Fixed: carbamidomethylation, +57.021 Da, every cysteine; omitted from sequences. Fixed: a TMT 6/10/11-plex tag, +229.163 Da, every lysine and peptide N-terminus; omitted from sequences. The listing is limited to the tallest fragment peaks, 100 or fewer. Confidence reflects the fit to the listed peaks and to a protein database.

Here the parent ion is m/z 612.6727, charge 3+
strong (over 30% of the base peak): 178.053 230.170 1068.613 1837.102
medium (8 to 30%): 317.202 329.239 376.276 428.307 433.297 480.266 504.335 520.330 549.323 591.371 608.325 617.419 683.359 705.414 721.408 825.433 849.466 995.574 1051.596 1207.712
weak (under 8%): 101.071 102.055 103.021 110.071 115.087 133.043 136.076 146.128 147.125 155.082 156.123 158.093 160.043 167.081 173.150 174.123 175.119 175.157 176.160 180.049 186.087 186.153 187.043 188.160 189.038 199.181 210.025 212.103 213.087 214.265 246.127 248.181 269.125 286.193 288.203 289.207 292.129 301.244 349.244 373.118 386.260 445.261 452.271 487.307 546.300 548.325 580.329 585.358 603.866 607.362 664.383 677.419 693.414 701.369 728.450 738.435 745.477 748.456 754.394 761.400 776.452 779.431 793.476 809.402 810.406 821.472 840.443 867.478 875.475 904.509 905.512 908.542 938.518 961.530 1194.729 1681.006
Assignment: VVYNAQGPNGSSGK
Match confidence: almost certain
Modifications: only the fixed ones
Elemental formula: C74[13C]8H132N20[15N]2O25
Theoretical neutral mass: 1834.9943 Da
Error: +1.1 ppm
Share of listed intensity explained: 27%
Bond coverage: 12 of 13
Protein match: Ras-related protein Rab-27B (RAB27B, O00194)
Measured neutral mass: 1834.996 Da
Peak assignments: tag ion at 230.170; y1 at 376.276; b2 at 428.307; b4 at 705.414; y2 at 433.297; y3 at 520.330; b1 at 329.239; b3 at 591.371; y5 at 664.383; imm(Y) at 136.076; b5 at 776.452; y4 at 607.362; y13++ at 754.394; a1 at 301.244; imm(Q) at 101.071; b7 at 961.530; a5 at 748.456; b6 M+1 at 905.512; b6 at 904.509; y7 at 875.475; y6-NH3 at 761.400; a4 at 677.419

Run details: Taxon: Homo sapiens. The sample: material: esophageal biopsy; multiplexed: Barrett's esophagus, paired adjacent normal and non-Barrett's control biopsies. The proteins had been digested by trypsin. Note that the instrument was Q Exactive HF-X. Charge deconvolution was applied to those fragments whose charge was readable.